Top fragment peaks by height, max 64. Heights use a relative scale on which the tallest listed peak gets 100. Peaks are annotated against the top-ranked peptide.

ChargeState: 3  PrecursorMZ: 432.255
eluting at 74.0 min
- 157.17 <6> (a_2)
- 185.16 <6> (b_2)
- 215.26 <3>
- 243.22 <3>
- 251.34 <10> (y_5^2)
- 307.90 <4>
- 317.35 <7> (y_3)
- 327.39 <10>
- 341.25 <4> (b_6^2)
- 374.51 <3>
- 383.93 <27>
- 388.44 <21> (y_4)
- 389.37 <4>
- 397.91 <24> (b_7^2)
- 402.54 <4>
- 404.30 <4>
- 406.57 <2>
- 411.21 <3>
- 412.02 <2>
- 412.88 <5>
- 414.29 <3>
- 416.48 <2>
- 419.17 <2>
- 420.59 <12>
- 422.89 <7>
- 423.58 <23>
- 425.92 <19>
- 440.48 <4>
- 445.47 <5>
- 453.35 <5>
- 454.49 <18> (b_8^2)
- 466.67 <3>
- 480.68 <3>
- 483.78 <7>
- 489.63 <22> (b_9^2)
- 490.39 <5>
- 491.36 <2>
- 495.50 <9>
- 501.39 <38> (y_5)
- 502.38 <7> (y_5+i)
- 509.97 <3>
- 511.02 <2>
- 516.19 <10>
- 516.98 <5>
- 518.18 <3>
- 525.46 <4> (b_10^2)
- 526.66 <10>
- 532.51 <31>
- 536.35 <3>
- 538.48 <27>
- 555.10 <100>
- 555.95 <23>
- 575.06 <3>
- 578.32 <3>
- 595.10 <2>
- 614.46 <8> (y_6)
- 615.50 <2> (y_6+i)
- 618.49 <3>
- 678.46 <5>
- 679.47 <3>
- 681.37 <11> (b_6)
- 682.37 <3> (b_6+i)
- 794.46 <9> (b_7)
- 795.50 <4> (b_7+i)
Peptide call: SPHVPYILAAVK (99%)
Formula: C62H99N15O15 | Bonds covered: 6 of 11 | Protein: Metabotropic glutamate receptor 2 (CGI_10007225, K1QQK5) | Protein's organism: Magallana gigas | Observed mass: 1293.743 Da

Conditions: The sample analysed here came from Magallana gigas. Experimental condition: material: gill mitochondria; extract: phosphoprotein-enriched mitochondrial proteins. The protease used was trypsin. Which fragmentation method? CID. Low-resolution MS/MS; allow 0.5 m/z on fragment masses.